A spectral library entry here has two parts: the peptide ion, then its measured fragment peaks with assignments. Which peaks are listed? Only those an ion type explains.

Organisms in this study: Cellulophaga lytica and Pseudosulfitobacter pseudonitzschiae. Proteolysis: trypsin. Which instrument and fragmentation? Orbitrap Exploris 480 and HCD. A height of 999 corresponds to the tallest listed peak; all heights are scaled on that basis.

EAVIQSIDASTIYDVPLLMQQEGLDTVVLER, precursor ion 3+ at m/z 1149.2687
(136.08, 126)(imm(Y)) (175.12, 348)(y(1)) (183.15, 295)(int(PL-CO)) (201.09, 219)(b(2)) (211.14, 457)(int(PL))
(242.15, 91)(int(IQ)) (279.10, 108)(int(YD)) (300.16, 432)(b(3)) (304.16, 321)(y(2)) (324.23, 439)(int(PLL))
(392.18, 93)(int(IYD)) (413.24, 178)(b(4)) (417.25, 817)(y(3)) (455.27, 119)(int(PLLM)) (516.32, 663)(y(4))
(541.30, 157)(b(5)) (583.33, 262)(int(PLLMQ)) (610.32, 185)(b(6)-H2O) (628.33, 163)(b(6)) (684.86, 108)(y(12)-H2O²⁺)
(685.36, 108)(y(12)-H2O²⁺+i) (711.39, 214)(int(PLLMQQ)) (716.43, 405)(y(6)) (723.40, 208)(b(7)-H2O) (741.42, 120)(b(7))
(831.46, 500)(y(7)) (856.44, 153)(b(8)) (909.47, 118)(b(9)-H2O) (921.00, 599)(y(16)²⁺) (921.50, 891)(y(16)²⁺+i)
(927.48, 252)(b(9)) (944.55, 203)(y(8)) (996.50, 110)(b(10)-H2O) (1001.56, 999)(y(9)) (1014.51, 117)(b(10))
(1097.54, 214)(b(11)-H2O) (1130.61, 700)(y(10)) (1210.63, 270)(b(12)-H2O) (1241.63, 160)(y(11)-NH3) (1258.66, 502)(y(11))
(1369.70, 146)(y(12)-NH3) (1386.73, 443)(y(12)) (1506.73, 91)(b(14)) (1517.76, 445)(y(13)) (1605.79, 95)(b(15))
(1841.00, 235)(y(16))
Chance of being right: 98%

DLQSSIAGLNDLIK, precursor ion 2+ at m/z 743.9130
(101.07, 329)(imm(Q)) (147.11, 114)(y(1)) (201.12, 562)(a(2)) (229.12, 272)(b(2)) (285.16, 469)(int(GLN))
(329.18, 222)(a(3)) (357.17, 253)(b(3)) (444.21, 108)(b(4)) (488.31, 97)(y(4)) (513.23, 139)(b(5)-H2O)
(602.35, 165)(y(5)) (620.85, 209)(y(12)-H2O²⁺) (626.32, 119)(b(6)-H2O) (715.43, 90)(y(6)) (772.46, 791)(y(7))
(843.49, 999)(y(8)) (956.58, 359)(y(9)) (1043.61, 368)(y(10)) (1130.64, 680)(y(11)) (1241.67, 91)(y(12)-NH3)
Chance of being right: 99%